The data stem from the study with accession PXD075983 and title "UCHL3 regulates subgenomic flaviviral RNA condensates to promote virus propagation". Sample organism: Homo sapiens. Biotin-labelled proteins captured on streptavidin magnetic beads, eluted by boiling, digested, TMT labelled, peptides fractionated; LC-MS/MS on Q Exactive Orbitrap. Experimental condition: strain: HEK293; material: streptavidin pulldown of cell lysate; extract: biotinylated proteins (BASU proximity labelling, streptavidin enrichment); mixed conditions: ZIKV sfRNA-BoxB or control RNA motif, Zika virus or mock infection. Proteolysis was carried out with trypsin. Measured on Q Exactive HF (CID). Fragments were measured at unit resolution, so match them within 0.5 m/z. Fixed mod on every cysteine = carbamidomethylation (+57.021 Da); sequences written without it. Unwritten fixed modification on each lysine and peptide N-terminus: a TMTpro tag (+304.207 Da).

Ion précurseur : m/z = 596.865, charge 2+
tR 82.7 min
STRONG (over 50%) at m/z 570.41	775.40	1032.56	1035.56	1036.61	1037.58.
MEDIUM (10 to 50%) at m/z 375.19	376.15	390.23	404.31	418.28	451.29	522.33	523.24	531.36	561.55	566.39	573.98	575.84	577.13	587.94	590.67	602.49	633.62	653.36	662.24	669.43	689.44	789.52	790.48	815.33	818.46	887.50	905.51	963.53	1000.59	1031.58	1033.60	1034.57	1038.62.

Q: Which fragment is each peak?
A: 375.19 y3+, 376.15 y3+ M+1, 390.23 a1+, 418.28 b1+, 531.36 b2+, 587.94 precursor-H2O++, 602.49 b3+, 662.24 y6+, 689.44 b4+, 775.40 y7+, 818.46 b5+, 887.50 b6-H2O+, 905.51 b6+, 1000.59 b7-H2O+

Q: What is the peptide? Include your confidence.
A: {"ILASESIR": "99%"}

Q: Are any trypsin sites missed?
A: None were missed.